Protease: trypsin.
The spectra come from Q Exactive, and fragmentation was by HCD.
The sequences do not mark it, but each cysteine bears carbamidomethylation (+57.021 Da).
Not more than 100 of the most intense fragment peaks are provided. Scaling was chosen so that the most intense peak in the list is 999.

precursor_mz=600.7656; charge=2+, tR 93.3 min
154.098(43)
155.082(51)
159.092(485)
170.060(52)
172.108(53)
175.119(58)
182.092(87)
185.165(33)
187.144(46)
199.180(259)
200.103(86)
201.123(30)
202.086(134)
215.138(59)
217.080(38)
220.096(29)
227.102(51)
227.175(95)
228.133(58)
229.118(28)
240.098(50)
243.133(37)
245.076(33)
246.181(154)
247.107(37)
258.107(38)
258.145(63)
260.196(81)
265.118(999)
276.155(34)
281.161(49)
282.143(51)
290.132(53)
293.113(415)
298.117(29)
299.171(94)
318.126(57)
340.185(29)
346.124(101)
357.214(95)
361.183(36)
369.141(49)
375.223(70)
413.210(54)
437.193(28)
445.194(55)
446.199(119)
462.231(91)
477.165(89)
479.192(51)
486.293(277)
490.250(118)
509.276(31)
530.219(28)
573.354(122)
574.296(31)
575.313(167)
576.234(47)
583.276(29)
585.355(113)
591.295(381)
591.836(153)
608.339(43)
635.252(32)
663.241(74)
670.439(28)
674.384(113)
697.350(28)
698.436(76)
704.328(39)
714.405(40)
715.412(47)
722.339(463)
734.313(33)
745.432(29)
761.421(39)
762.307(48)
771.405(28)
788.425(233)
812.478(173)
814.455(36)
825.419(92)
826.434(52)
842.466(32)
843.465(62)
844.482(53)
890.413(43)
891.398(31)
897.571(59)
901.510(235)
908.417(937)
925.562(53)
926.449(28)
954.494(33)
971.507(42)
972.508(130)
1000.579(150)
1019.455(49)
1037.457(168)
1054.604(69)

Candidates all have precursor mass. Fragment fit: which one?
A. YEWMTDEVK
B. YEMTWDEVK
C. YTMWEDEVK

A
Matched fragment ions of the b and y series: 9 for A, 6 for B and 5 for C.

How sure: confident
Annotated peaks: {"imm W": 159.092, "internal-EV-CO": 201.123, "internal-TD": 217.080, "internal-EV": 229.118, "internal-DE": 245.076, "y2": 246.181, "a2": 265.118, "internal-WM-CO": 290.132, "b2": 293.113, "internal-WM": 318.126, "internal-TDE": 346.124, "y3-H2O": 357.214, "y3": 375.223, "internal-TDEV": 445.194, "y7-NH3++": 446.199, "internal-MTDE": 477.165, "b3": 479.192, "y4": 490.250, "y5": 591.295, "y6-H2O": 704.328, "y6": 722.339, "y7-H2O": 890.413, "y7-NH3": 891.398, "y7": 908.417, "y8-H2O": 1019.455, "y8": 1037.457}